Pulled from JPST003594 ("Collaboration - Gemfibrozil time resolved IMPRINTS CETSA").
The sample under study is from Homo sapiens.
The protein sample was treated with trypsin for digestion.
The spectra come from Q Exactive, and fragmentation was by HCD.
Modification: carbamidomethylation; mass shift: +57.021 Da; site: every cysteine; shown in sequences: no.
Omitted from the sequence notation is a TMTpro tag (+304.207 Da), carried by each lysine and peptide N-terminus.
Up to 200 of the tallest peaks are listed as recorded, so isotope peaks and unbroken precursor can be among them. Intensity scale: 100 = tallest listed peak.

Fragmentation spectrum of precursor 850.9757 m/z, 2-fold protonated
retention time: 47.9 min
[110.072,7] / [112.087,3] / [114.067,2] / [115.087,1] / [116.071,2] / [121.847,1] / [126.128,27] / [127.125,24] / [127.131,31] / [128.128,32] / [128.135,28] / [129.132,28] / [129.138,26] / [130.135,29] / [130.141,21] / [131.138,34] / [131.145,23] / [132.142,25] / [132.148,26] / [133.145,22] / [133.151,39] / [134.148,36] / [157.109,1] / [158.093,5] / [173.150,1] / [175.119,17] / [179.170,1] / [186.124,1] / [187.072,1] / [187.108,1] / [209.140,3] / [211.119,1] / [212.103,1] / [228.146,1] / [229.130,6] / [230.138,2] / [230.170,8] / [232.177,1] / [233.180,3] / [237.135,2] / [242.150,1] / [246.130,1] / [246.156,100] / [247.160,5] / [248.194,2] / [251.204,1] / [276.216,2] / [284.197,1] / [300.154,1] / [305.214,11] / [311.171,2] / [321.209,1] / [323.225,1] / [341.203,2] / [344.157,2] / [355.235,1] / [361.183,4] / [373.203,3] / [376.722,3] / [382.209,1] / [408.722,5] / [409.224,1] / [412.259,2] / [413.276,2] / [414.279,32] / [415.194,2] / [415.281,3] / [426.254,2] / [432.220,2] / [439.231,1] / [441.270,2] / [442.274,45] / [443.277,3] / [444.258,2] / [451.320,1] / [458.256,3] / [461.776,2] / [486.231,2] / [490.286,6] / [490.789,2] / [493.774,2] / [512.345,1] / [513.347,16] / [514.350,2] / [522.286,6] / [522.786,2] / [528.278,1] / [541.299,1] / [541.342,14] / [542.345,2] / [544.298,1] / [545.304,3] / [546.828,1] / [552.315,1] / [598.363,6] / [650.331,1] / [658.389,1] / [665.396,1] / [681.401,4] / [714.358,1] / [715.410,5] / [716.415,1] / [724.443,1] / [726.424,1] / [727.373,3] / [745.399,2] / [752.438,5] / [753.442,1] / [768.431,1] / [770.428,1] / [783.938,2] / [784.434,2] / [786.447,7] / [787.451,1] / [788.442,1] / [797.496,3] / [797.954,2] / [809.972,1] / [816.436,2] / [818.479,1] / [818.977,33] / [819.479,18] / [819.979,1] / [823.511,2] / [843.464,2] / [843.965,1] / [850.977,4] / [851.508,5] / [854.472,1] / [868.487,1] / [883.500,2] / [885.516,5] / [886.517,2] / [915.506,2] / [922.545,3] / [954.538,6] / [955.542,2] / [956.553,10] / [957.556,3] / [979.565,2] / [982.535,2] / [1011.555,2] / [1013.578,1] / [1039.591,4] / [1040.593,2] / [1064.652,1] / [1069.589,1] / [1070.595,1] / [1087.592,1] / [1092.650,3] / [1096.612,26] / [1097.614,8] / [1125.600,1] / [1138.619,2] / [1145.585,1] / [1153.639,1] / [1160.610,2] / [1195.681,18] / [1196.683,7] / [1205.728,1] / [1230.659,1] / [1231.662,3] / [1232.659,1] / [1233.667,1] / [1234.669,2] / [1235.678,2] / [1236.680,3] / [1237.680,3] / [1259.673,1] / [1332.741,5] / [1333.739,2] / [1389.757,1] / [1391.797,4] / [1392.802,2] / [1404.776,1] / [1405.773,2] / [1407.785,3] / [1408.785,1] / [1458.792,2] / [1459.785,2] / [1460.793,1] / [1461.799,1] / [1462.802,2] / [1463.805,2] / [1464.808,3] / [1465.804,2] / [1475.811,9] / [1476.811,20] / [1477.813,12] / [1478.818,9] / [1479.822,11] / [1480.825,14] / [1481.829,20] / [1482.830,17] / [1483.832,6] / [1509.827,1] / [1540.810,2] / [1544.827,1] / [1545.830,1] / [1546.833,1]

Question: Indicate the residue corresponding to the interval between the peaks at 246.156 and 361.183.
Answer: For a gap of 115.027, the match is aspartate (D), with residue mass 115.027.

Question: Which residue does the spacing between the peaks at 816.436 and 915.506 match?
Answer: The spacing of 99.070 matches valine (V), whose residue mass is 99.068.

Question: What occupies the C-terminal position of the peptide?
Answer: The residue is arginine (R).

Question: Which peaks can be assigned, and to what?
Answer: y1 (175.119) | y2 (246.156) | y3 (361.183) | y4 (432.220) | y5 (545.304) | y6 (658.389) | y7 (715.410) | y8 (786.447) | y9 (885.516) | y10 (956.553) | y12 (1160.610) | y13 (1259.673) | b1 (442.274) | b2 (541.342) | b3 (598.363) | b4 (745.399) | b5 (816.436) | b6 (915.506) | b7^2 (493.774) | b8^2 (522.286) | y1-H2O (157.109) | y1-NH3 (158.093) | y2-H2O (228.146) | y2-NH3 (229.130) | y3-NH3 (344.157) | y4-NH3 (415.194) | y5-NH3 (528.278) | y8-H2O (768.431) | y9-NH3 (868.487) | y11-CH4SO (1039.591) | y12-CH4SO (1096.612) | y13-CH4SO (1195.681) | b4-CH4SO (681.401) | b5-CH4SO (752.438) | b6-CH4SO (851.508) | b7-CH4SO (922.545) | b8-CH4SO (979.565) | b9-CH4SO (1092.650) | b10-CH4SO (1205.728) | b12-CH4SO (1391.797) | a1 (414.279) | a2 (513.347) | a5 (788.442) | p-CH4SO^2 (818.977) | p^2 (850.977) | int. AD (187.072) | int. AVA (242.150) | int. GLL (284.197) | int. LAD (300.154) | int. AGLL (355.235) | Imm-H (110.072) | Imm-R-NH3 (112.087) | intact tag (305.214) | reporter ion (126.128) | reporter ion (127.125) | reporter ion (127.131) | reporter ion (128.128) | reporter ion (128.135) | reporter ion (129.132) | reporter ion (129.138) | reporter ion (130.135) | reporter ion (130.141) | reporter ion (131.138) | reporter ion (131.145) | reporter ion (132.142) | reporter ion (132.148) | reporter ion (133.145) | reporter ion (133.151) | reporter ion (134.148) | y2 M+1 (247.160) | a1 M+1 (415.281) | b1 M+1 (443.277) | a2 M+1 (514.350) | b8^2 M+1 (522.786) | b2 M+1 (542.345) | y7 M+1 (716.415) | b5-CH4SO M+1 (753.442) | y8 M+1 (787.451) | p-CH4SO^2 M+1 (819.479) | p-CH4SO^2 M+2 (819.979) | y9 M+1 (886.517) | y10 M+1 (957.556) | y11-CH4SO M+1 (1040.593) | y12-CH4SO M+1 (1097.614) | y13-CH4SO M+1 (1196.683) | b12-CH4SO M+1 (1392.802)

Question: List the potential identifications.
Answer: HVGM[+15.9949]AVAGLLADAR
Reliability: 99%

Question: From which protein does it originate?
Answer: Proteasome subunit alpha type-3 (PSMA3, P25788), residues 73 to 86.